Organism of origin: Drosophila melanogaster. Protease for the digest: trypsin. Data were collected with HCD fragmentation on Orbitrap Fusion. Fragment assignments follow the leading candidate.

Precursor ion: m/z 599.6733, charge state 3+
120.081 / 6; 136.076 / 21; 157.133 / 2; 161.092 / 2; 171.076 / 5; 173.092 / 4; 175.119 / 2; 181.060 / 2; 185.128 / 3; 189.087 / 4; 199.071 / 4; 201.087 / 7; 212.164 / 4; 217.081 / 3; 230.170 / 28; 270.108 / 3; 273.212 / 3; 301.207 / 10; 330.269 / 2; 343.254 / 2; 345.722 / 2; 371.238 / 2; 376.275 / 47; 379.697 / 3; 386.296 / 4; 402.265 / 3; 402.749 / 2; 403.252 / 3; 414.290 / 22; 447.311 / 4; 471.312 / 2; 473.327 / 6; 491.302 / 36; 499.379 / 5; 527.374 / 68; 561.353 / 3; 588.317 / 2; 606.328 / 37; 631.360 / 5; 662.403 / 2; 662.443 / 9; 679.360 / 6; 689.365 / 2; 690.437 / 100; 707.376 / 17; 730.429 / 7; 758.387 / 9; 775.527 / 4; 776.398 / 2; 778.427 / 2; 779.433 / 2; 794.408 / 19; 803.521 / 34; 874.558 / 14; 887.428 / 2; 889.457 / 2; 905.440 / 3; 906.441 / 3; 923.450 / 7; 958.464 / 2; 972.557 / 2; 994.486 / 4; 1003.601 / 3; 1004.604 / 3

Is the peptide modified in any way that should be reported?
Yes, namely a TMT 6/10/11-plex tag on the N-terminus and a TMT 6/10/11-plex tag on K12.

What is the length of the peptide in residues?
12 residues long.

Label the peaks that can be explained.
376.275 is y1 +K[TMT6plex], 491.302 is y2 +D, 606.328 is y3 +D, 707.376 is y4 +T, 794.408 is y5 +S, 923.450 is y6 +E, 994.486 is y7 +A, 301.207 is b1 +[TMT6plex]-A, 414.290 is b2 +L, 527.374 is b3 +L, 690.437 is b4 +Y, 803.521 is b5 +L, 874.558 is b6 +A, 1003.601 is b7 +E, 588.317 is y3-18, 689.365 is y4-18, 776.398 is y5-18, 905.440 is y6-18, 273.212 is a1, 386.296 is a2, 499.379 is a3, 662.443 is a4, 775.527 is a5, 157.133 is internal LA-28, 161.092 is internal ST-28, 171.076 is internal ST-18, 173.092 is internal AE-28, 185.128 is internal LA, 189.087 is internal ST, 199.071 is internal ES-18, 201.087 is internal AE, 217.081 is internal ES, 136.076 is imm Y, 230.170 is tag ion, 906.441 is y6-18+i, 1004.604 is b7+i

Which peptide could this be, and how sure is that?
- [TMT6plex]-ALLYLAESTDDK[TMT6plex] (high, 99%)

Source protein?
MIP29410p1 (CG43101-RA, F0JAR5), residues 36 to 47 (shared; other genes: 1).

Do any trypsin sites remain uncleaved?
It has none.

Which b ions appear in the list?
b1, b2, b3, b4, b5, b6 and b7.